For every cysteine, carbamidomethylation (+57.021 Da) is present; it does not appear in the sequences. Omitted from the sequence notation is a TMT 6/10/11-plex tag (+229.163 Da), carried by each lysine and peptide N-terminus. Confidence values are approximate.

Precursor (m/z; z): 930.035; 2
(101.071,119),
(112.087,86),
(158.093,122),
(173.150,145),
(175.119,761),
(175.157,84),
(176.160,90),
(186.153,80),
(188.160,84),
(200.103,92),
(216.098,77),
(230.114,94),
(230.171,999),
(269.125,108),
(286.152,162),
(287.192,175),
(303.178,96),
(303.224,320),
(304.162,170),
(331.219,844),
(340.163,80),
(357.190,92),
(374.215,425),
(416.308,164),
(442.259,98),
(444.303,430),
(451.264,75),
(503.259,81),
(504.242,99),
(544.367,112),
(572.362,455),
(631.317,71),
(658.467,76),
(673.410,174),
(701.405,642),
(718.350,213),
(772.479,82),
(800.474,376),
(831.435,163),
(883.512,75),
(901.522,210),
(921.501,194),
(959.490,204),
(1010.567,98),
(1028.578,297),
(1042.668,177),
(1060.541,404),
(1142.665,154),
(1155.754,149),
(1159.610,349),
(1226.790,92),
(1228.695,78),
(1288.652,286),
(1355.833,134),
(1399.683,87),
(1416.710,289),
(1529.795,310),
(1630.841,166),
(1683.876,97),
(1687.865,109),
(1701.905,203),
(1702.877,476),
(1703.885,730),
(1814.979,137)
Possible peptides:
1) AKLEAAIAEAEER, secure
Theoretical neutral mass: 1858.0566 Da
From protein: Keratin, type II cytoskeletal 7 (KRT7, P08729)
Position in protein: 330-342
Order not shown by the fragments: A1-K2, L3-E4, A10-E11
Assignments:
112.087  R-NH3 immonium
158.093  y1-NH3+
175.119  y1+
230.171  intact tag
286.152  y2-H2O+
304.162  y2+
504.242  y4+
658.467  b2+
959.490  y9+
1042.668  b6+
1155.754  b7+
1226.790  b8+
1355.833  b9+

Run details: Organism: Homo sapiens. Conditions of this sample: strain: iPSC line with NKX2-1 GFP and SFTPC tdTomato reporters; material: iPSC-derived alveolar epithelial type 2 cells; genotype: doxycycline-inducible KRAS G12D in AAVS1; extract: whole proteome; tmt mix: doxycycline vs vehicle. Protease: trypsin. Note that the instrument was Q Exactive HF-X. Processing: isotope clusters collapsed and converted to charge 1; other peaks left as measured.